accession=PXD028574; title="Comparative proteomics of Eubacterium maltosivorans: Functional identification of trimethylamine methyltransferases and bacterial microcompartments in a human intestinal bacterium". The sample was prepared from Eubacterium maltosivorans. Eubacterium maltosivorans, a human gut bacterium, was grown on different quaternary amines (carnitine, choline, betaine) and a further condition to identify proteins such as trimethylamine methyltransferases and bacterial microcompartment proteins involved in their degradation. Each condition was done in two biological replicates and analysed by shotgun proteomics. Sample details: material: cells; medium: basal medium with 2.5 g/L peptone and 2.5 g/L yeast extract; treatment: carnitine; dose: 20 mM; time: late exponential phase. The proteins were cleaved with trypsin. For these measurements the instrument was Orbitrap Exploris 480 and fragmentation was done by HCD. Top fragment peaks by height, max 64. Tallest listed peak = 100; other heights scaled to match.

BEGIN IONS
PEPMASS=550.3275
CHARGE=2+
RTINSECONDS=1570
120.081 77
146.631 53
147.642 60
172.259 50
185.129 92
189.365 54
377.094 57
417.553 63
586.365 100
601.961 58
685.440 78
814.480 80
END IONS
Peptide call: LATEVANILR
Assignment confidence: highly likely, 90%
Lower-ranked matches: n/a
Modified residues: none
Molecular formula: C48H86N14O15
Theoretical neutral mass: 1098.6397 Da
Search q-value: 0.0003
Protein: Large ribosomal subunit protein uL13 (rplM, A0A4V1GM15)
Position in protein: 31-40
Taxon: Eubacterium maltosivorans
Precursor neutral mass: 1098.640 Da
Order taken from the database: L1-A2, A6-R10
Fragment ions:
586.365  y5
685.440  y6 +V
814.480  y7 +E
185.129  b2 +LA